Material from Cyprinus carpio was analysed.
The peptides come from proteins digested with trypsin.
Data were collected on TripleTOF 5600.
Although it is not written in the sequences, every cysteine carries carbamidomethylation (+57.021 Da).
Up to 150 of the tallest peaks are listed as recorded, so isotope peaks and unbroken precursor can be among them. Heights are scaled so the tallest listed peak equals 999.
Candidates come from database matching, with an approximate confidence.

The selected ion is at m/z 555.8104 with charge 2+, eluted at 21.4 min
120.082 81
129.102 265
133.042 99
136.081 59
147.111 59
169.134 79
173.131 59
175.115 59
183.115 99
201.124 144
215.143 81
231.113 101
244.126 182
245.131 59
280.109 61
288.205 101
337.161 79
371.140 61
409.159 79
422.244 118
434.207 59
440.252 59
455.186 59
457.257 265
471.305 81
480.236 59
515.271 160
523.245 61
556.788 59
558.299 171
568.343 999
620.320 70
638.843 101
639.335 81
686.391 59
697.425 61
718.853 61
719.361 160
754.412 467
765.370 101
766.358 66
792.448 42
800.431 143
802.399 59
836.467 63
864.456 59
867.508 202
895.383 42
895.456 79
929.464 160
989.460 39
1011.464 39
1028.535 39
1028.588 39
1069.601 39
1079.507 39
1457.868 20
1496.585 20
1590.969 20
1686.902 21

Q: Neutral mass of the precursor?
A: 1109.606 Da [(m/z − 1.00728) × 2].

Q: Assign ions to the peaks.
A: 147.111 y1, 568.343 y5, 754.412 y7, 867.508 y8, 244.126 b3, 836.467 b9, 129.102 y1-H2O, 719.361 b8-H2O, 245.131 b3 isotope

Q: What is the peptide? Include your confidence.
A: SGVLGEPPVQK
Conf.: firm, 98%

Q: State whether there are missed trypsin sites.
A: Missed cleavages: none.

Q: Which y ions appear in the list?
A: y1, y5, y7 and y8.

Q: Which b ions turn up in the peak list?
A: b3 and b9.

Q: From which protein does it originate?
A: Sorting nexin-1 (A0A8C1QBZ3), residues 122 to 132 (shared; other genes: 3).